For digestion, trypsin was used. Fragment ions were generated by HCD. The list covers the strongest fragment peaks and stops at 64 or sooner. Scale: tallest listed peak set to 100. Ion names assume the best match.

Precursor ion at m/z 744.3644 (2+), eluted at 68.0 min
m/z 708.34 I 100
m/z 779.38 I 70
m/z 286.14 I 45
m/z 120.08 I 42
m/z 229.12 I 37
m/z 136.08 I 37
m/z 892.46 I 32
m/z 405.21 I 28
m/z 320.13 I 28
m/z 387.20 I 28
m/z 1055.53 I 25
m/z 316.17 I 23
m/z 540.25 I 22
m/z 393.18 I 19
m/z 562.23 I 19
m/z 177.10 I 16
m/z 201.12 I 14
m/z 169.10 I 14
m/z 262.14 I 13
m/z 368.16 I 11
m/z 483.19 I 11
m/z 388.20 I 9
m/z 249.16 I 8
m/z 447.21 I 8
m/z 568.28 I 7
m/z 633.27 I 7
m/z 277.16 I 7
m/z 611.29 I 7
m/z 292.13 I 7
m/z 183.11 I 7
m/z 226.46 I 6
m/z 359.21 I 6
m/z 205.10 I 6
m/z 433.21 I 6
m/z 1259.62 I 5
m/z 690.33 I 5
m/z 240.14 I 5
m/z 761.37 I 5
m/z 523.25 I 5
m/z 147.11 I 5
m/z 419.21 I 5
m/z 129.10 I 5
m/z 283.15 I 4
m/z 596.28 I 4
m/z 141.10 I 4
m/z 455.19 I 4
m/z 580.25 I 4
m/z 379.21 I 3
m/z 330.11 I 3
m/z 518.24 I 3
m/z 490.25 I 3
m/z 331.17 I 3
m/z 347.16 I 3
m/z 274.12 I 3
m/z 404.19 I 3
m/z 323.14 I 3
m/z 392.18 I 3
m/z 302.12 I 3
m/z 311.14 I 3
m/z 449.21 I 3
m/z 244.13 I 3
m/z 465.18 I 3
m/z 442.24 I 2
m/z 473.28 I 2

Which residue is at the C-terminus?
K, that is, lysine.

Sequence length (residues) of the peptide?
It has 13 residues.

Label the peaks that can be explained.
147.11 y1 +K, 262.14 y2 +D, 393.18 y3 +M, 540.25 y4 +F, 611.29 y5 +A, 708.34 y6 +P, 779.38 y7 +A, 892.46 y8 +I, 1055.53 y9 +Y, 1259.62 y11 +GF, 229.12 b2 +LD, 286.14 b3 +G, 433.21 b4 +F, 596.28 b5 +Y, 129.10 y1-H2O, 244.13 y2-H2O, 690.33 y6-H2O, 761.37 y7-H2O, 201.12 a2, 405.21 a4, 568.28 a5, 141.10 AP-CO internal, 169.10 AP internal, 177.10 GF-CO internal, 205.10 GF internal, 240.14 APA internal, 249.16 YI-CO internal, 277.16 YI internal, 283.15 FY-CO internal, 311.14 FY internal, 316.17 PAF internal, 320.13 DGF internal, 368.16 GFY internal, 387.20 APAF internal, 447.21 PAFM internal, 465.18 AFMD internal, 483.19 DGFY internal, 562.23 PAFMD internal, 120.08 immonium F, 136.08 immonium Y

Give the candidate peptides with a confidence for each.
1. LDGFYIAPAFMDK: 0.99